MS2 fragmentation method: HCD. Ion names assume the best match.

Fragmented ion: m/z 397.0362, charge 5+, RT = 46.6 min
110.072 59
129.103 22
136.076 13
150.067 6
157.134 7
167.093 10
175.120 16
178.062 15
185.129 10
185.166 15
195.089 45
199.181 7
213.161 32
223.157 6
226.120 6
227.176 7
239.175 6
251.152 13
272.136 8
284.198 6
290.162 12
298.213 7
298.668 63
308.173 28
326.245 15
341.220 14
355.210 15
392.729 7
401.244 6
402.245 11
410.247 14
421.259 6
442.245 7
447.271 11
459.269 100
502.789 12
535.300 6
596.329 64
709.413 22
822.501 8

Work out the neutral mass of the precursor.
1980.145 Da, where the mass equals 5 times (m/z − 1.00728).

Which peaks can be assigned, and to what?
mz,ion
110.072,imm(H)
157.134,AL-CO internal
167.093,GH-CO internal
175.120,y1
185.129,AL internal
195.089,GH internal
199.181,LI-CO internal
223.157,HL-CO internal
227.176,LI internal
251.152,HL internal
272.136,y2-NH3
290.162,b3-H2O
298.213,ALI internal
298.668,y5++
308.173,b3
355.210,y6++
402.245,y3
421.259,b4
442.245,y4-NH3
447.271,y8++
459.269,y4
502.789,y9-NH3++
535.300,b5
596.329,y5
709.413,y6
822.501,y7

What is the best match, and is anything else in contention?
LGHLNKPSIQALIHGLNR
Match confidence: very strong, 99%

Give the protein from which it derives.
26S proteasome non-ATPase regulatory subunit 14 (PSMD14, O00487), residues 181 to 198.

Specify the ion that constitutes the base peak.
The ion at m/z 459.269 is y4, corresponding to the last 4 residues (GLNR), charge 1+.